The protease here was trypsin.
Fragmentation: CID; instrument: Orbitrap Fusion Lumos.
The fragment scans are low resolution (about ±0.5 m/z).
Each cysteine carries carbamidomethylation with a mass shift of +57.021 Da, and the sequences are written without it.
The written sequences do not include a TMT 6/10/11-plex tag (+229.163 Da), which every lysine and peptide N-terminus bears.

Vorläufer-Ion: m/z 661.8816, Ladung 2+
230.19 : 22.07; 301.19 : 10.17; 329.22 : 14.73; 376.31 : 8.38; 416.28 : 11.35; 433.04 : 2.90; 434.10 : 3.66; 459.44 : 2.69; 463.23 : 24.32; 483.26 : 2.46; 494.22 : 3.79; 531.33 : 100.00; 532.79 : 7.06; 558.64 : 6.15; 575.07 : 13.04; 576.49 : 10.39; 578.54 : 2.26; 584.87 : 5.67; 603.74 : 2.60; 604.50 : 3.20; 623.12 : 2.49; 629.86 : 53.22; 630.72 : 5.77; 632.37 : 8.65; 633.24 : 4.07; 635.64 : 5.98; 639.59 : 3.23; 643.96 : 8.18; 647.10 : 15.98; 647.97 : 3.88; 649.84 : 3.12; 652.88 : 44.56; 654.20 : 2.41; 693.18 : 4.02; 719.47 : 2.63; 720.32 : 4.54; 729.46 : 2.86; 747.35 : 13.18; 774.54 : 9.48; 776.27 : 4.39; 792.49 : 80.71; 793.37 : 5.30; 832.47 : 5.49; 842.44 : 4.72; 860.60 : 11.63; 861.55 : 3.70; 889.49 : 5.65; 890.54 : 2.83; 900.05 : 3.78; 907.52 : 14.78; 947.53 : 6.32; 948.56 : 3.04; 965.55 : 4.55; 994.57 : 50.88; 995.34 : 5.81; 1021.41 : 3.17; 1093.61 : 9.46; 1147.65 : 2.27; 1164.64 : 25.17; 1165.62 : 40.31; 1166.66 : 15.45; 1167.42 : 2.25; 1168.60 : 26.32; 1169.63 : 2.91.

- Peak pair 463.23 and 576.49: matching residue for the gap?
  The residue matching the gap of 113.26 is leucine or isoleucine (L/I), residue mass 113.08.

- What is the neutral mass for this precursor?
  1321.749 Da, the result of (m/z minus 1.00728) times 2.

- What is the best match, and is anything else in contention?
  VSDESLSK
Certainty: 0.99
Runners-up: n/a

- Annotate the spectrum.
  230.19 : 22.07 none; 301.19 : 10.17 a1; 329.22 : 14.73 b1; 376.31 : 8.38 y1; 416.28 : 11.35 b2; 433.04 : 2.90 none; 434.10 : 3.66 none; 459.44 : 2.69 none; 463.23 : 24.32 y2; 483.26 : 2.46 none; 494.22 : 3.79 none; 531.33 : 100.00 b3; 532.79 : 7.06 none; 558.64 : 6.15 none; 575.07 : 13.04 none; 576.49 : 10.39 y3; 578.54 : 2.26 none; 584.87 : 5.67 none; 603.74 : 2.60 none; 604.50 : 3.20 none; 623.12 : 2.49 none; 629.86 : 53.22 none; 630.72 : 5.77 none; 632.37 : 8.65 a4; 633.24 : 4.07 none; 635.64 : 5.98 none; 639.59 : 3.23 none; 643.96 : 8.18 none; 647.10 : 15.98 none; 647.97 : 3.88 none; 649.84 : 3.12 none; 652.88 : 44.56 precursor-H2O²⁺; 654.20 : 2.41 none; 693.18 : 4.02 none; 719.47 : 2.63 a5; 720.32 : 4.54 none; 729.46 : 2.86 b5-H2O; 747.35 : 13.18 b5; 774.54 : 9.48 y5-H2O; 776.27 : 4.39 none; 792.49 : 80.71 y5; 793.37 : 5.30 y5+i; 832.47 : 5.49 a6; 842.44 : 4.72 b6-H2O; 860.60 : 11.63 b6; 861.55 : 3.70 b6+i; 889.49 : 5.65 y6-H2O; 890.54 : 2.83 none; 900.05 : 3.78 none; 907.52 : 14.78 y6; 947.53 : 6.32 b7; 948.56 : 3.04 b7+i; 965.55 : 4.55 none; 994.57 : 50.88 y7; 995.34 : 5.81 none; 1021.41 : 3.17 none; 1093.61 : 9.46 none; 1147.65 : 2.27 none; 1164.64 : 25.17 none; 1165.62 : 40.31 none; 1166.66 : 15.45 none; 1167.42 : 2.25 none; 1168.60 : 26.32 none; 1169.63 : 2.91 none.